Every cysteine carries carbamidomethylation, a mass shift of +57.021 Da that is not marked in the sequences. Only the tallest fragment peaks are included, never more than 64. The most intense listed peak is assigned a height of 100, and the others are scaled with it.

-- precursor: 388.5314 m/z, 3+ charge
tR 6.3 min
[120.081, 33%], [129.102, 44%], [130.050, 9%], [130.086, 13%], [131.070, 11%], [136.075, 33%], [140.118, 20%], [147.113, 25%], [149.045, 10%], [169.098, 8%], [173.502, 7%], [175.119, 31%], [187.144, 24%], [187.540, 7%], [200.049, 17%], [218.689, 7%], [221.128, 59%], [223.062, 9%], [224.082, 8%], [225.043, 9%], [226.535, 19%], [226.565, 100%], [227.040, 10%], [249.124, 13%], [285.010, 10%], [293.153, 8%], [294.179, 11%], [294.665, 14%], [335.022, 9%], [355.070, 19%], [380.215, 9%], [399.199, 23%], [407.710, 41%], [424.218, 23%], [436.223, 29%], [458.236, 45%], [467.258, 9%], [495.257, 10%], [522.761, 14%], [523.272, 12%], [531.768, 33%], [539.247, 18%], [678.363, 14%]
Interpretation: TFTPERQER
Estimated confidence: secure
Mods: none | Precursor mass error: -0.6 ppm | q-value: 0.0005 | Order taken from the database: P4-E5, R6-E8
Assignments:
m/z 221.128: a2
m/z 458.236: y7++
m/z 407.710: y6++
m/z 531.768: y8++
m/z 120.081: immonium F
m/z 175.119: y1
m/z 399.199: y6-NH3++
m/z 294.665: y4++
m/z 522.761: y8-H2O++
m/z 249.124: b2

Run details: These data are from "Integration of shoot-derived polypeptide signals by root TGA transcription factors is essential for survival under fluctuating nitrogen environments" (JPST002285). The sample was prepared from Arabidopsis thaliana. Co-immunoprecipitation proteomics from Arabidopsis analysed on an Orbitrap Exploris 480. Protein digestion was performed with trypsin. Fragmentation by HCD; spectra measured on Orbitrap Exploris 480.